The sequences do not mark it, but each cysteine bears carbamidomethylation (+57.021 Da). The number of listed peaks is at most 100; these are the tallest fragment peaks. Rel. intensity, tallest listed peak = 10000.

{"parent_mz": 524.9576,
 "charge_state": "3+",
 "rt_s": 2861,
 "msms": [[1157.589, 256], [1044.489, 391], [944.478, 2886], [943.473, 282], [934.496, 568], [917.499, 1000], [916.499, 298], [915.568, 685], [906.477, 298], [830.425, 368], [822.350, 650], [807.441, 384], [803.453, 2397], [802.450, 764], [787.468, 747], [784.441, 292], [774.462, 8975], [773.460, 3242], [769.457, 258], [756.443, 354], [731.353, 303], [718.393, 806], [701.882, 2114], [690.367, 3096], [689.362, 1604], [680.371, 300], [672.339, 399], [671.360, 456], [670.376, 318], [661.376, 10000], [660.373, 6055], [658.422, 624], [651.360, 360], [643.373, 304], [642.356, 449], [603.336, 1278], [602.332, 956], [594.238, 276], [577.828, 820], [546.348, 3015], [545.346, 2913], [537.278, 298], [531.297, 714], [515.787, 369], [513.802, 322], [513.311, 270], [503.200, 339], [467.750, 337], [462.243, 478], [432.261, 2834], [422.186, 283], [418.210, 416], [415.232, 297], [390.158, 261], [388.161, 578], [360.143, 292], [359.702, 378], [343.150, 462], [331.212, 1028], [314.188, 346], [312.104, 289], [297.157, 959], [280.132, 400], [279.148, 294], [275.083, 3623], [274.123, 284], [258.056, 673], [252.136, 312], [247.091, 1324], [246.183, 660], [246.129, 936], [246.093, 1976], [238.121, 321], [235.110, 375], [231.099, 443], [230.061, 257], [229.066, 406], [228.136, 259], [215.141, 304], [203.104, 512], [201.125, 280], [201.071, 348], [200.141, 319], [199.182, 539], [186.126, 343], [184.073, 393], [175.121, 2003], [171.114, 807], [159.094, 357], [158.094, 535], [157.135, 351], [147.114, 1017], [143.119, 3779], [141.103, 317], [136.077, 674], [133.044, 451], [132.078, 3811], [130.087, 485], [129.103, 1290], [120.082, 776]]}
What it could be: {"GITEQ[+0.9840]QKEGLEIVK": "low", "GITEQQ[+0.9840]KEGLEIVK": "very low"}
Same sequence; the site is what is uncertain.
From protein: X-ray repair cross-complementing protein 5 (XRCC5, P13010)
Taxon: Homo sapiens
Measured neutral mass: 1571.851 Da
Peak assignments for the leading candidate:
147.114: y1
246.183: y2
658.422: y6
787.468: y7
915.568: y8
651.360: y11++
701.882: y12++
171.114: b2
129.103: y1-H2O
130.087: y1-NH3
769.457: y7-H2O
513.311: y9-H2O++
513.802: y9-NH3++
577.828: y10-H2O++
642.356: y11-H2O++
143.119: a2

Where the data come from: Sampled organism(s): Homo sapiens. The sample: strain: RKO; material: cell lysate; health: colorectal cancer; treatment: glyceraldehyde 3-phosphate. Peptides were generated by digestion with trypsin. These are HCD spectra acquired on Orbitrap Fusion Lumos.